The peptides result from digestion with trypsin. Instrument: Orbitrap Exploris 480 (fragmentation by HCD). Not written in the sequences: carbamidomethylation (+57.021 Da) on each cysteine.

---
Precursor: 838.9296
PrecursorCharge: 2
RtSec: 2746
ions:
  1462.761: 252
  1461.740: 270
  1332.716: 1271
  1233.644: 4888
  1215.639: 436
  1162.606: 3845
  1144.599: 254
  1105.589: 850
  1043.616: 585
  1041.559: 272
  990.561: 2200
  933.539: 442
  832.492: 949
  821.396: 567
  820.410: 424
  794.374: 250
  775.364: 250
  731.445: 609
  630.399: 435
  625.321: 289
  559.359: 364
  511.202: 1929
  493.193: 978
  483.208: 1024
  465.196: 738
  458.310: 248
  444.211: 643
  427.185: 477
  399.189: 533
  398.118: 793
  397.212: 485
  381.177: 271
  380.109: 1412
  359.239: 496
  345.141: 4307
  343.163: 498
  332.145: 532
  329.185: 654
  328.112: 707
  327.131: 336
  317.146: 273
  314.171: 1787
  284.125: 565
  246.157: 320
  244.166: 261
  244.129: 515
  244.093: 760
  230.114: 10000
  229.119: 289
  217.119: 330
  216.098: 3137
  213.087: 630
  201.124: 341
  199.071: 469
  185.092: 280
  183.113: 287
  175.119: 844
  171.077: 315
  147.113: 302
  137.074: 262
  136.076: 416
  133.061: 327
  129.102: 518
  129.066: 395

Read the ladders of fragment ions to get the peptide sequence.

Precursor neutral mass is 1675.845 Da (m/z 838.9296, charge state 2+).

Reading the y ions from the C-terminus, with water plus a proton (19.018) as the start:
y1 175.119: +156.101 = R
y2 246.157: +71.038 = A
y3 359.239: +113.082 = L/I
y4 458.310: +99.071 = V
y5 559.359: +101.049 = T
y6 630.399: +71.040 = A
y7 731.445: +101.046 = T
y8 832.492: +101.047 = T
y9 933.539: +101.047 = T
y10 990.561: +57.022 = G
y11 1105.589: +115.028 = D
y12 1162.606: +57.017 = G
y13 1233.644: +71.038 = A
y14 1332.716: +99.072 = V
y15 1461.740: +129.024 = E
Remaining mass between the last y ion and MH+: 215.11 = a gap (could be K + S, in either order)

b series from the N-terminal end, starting value H+ (1.007):
b2 216.098: +215.091 = a gap (could be N + T, or Q + S, in either order)
b3 345.141: +129.043 = E
b4 444.211: +99.070 = V

Reading, N- to C-terminus: (215.091 Da)EVAGDGTTTATVLAR (unresolved stretches are given as masses). L is written for L/I.

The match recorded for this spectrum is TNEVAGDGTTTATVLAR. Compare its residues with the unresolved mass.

215.091 = TN (calculated 215.091)
Whole peptide: calculated 1675.838 Da, measured 1675.845.

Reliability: secure
Matched peaks: int AG 129.066 | y1 175.119 | int TV-H2O 183.113 | b2-NH3 199.071 | int TV 201.124 | b2 216.098 | int EV 229.119 | int NE 244.093 | y2 246.157 | a3 317.146 | b3-H2O 327.131 | b3-NH3 328.112 | int NEV 343.163 | b3 345.141 | y3 359.239 | b4-NH3 427.185 | b4 444.211 | y4 458.310 | y5 559.359 | y6 630.399 | y7 731.445 | y8 832.492 | y9 933.539 | y10 990.561 | y11 1105.589 | y12-H2O 1144.599 | y12 1162.606 | y13-H2O 1215.639 | y13 1233.644 | y14 1332.716 | y15 1461.740